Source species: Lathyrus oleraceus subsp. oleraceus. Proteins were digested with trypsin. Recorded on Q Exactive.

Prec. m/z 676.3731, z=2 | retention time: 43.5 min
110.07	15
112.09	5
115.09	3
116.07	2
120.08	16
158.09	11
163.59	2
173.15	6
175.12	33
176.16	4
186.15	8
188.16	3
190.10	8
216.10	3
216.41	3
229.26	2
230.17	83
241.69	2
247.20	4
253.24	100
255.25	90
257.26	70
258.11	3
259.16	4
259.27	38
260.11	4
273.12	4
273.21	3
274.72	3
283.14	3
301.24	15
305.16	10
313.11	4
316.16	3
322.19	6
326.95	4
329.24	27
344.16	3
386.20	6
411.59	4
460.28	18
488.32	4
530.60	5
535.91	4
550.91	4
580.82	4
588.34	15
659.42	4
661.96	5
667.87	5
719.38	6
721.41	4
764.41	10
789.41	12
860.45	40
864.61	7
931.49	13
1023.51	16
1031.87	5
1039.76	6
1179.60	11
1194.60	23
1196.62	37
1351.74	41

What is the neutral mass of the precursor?
1350.732 Da, which is the difference m/z − 1.00728 multiplied by 2.

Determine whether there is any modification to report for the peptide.
Yes. Modification entry: a TMT 6/10/11-plex tag on the N-terminus.

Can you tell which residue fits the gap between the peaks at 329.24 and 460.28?
The distance between the peaks is 131.04, which fits the residue mass of methionine (M), 131.04.

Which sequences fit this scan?
(+229.16)-VMQSNAAVFR
Probability correct: 99%
Other possibilities: n/a

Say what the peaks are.
112.09 immonium R-NH3
120.08 immonium F
158.09 y1-NH3
175.12 y1
230.17 tag ion
273.12 int(SNA)
301.24 a1
305.16 y2-NH3
322.19 y2
329.24 b1
344.16 int(SNAA)
460.28 b2
588.34 b3
764.41 y7
789.41 b5
860.45 b6
931.49 b7
1023.51 y9
1351.74 precursor